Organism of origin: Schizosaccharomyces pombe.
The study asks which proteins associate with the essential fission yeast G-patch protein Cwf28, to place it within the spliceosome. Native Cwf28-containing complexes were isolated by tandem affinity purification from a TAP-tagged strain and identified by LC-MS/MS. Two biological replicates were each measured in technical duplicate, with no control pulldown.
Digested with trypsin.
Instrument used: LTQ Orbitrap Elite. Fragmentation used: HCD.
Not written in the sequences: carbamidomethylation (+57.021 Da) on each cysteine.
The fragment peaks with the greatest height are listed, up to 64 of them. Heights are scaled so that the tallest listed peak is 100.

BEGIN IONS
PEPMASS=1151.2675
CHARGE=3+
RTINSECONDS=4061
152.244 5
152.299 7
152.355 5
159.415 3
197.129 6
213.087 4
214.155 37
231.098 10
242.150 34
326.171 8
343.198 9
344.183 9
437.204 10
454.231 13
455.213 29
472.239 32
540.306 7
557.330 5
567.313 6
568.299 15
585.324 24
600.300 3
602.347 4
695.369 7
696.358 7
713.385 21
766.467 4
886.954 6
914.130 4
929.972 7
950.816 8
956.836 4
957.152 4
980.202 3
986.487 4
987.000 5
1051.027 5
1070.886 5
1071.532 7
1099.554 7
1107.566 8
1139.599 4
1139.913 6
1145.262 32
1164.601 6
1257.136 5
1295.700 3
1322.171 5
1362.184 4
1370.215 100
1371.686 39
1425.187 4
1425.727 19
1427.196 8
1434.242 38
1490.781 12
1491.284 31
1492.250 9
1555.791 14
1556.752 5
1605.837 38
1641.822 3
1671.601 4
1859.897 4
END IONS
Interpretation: QITEIQPEWLLEISPHYFKPENIEELQK
Chance of being right: 0.90
Mods: none; Elemental formula: C160H243N37O48; Bonds covered: 10 of 27; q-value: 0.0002; Precursor neutral mass: 3450.781 Da; Residues the ladder does not order: Q1-I2, P7-E8, W9-L10, E12-I13, S14-K19, P20-K28
Annotation:
* 213.087 = internal-TE-H2O
* 214.155 = a2
* 231.098 = internal-TE
* 242.150 = b2
* 326.171 = b3-NH3
* 343.198 = b3
* 344.183 = internal-ITE
* 454.231 = b4-H2O
* 455.213 = b4-NH3
* 472.239 = b4
* 557.330 = a5
* 567.313 = b5-H2O
* 568.299 = b5-NH3
* 585.324 = b5
* 695.369 = b6-H2O
* 696.358 = b6-NH3
* 713.385 = b6
* 929.972 = y15 2+
* 1051.027 = y17 2+
* 1070.886 = y26 3+
* 1099.554 = y9
* 1107.566 = y18 2+
* 1145.262 = prec-H2O 3+
* 1257.136 = y20 2+
* 1370.215 = y22 2+
* 1425.727 = y23-NH3 2+
* 1434.242 = y23 2+
* 1490.781 = y24 2+
* 1491.284 = y24 2+ isotope
* 1605.837 = y26 2+